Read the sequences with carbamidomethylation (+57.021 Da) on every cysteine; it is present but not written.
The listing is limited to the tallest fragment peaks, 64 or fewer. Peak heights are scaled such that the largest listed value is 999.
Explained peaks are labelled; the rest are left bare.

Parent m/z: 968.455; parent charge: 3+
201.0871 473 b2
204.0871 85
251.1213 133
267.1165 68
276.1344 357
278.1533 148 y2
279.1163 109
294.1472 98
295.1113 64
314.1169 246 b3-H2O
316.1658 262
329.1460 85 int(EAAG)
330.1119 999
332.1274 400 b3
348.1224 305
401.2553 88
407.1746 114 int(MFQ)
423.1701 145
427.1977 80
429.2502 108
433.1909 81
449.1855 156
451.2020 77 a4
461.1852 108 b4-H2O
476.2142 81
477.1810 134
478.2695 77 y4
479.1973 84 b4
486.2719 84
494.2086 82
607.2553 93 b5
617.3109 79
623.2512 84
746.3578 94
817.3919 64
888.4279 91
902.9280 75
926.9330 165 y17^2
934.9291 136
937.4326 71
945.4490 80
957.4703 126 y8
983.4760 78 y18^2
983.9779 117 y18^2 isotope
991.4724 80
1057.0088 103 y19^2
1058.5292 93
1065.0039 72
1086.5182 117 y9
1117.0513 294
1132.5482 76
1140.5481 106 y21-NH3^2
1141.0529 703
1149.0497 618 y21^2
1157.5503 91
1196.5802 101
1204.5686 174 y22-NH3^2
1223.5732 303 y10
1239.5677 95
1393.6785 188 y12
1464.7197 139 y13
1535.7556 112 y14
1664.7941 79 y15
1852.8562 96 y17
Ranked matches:
- EAMFQP[Oxidation]AFLGMEAAGIHETTYNSIMK: 0.65
- EAM[Oxidation]FQPAFLGMEAAGIHETTYNSIMK: 0.15
- EAMFQPAFLGM[Oxidation]EAAGIHETTYNSIMK: 0.15

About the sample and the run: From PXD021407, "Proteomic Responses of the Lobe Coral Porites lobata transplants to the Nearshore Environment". The sample was taken from Porites lobata. Conditions of this sample: material: coral fragment; extract: host S9 post-mitochondrial protein fraction, tryptic digest. The enzyme used for digestion was trypsin. Peptides were fragmented with HCD and the spectra were recorded on Q Exactive.